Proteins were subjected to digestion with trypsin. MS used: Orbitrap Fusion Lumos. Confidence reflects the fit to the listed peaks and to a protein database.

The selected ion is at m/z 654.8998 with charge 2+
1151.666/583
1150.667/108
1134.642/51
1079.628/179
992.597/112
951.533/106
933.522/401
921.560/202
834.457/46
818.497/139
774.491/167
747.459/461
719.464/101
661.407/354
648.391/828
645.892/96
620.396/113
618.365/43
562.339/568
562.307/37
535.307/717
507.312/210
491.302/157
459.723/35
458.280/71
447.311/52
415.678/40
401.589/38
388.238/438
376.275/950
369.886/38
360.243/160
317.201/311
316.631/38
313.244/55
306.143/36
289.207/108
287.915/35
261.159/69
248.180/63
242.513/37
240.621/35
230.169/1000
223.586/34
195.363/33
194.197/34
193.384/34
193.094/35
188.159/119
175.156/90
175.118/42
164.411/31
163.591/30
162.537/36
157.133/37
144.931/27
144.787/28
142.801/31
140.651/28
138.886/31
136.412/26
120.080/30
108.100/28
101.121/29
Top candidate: [+229.1629]-SAFLVADK[+229.1629]
Estimated probability: 98%
Mods: a TMT 6/10/11-plex tag on the N-terminus and a TMT 6/10/11-plex tag on K8
Theoretical neutral mass: 1307.7855 Da
Mass error: -0.3 ppm
Bond coverage: 7 of 7
Precursor neutral mass: 1307.785 Da
What each peak is: 376.275 is y1 | 491.302 is y2 | 562.339 is y3 | 661.407 is y4 | 774.491 is y5 | 921.560 is y6 | 992.597 is y7 | 317.201 is b1 | 388.238 is b2 | 535.307 is b3 | 648.391 is b4 | 747.459 is b5 | 818.497 is b6 | 933.522 is b7 | 289.207 is a1 | 360.243 is a2 | 507.312 is a3 | 620.396 is a4 | 719.464 is a5 | 645.892 is parent-18^2 | 261.159 is internal-FL | 120.080 is immonium F | 230.169 is whole tag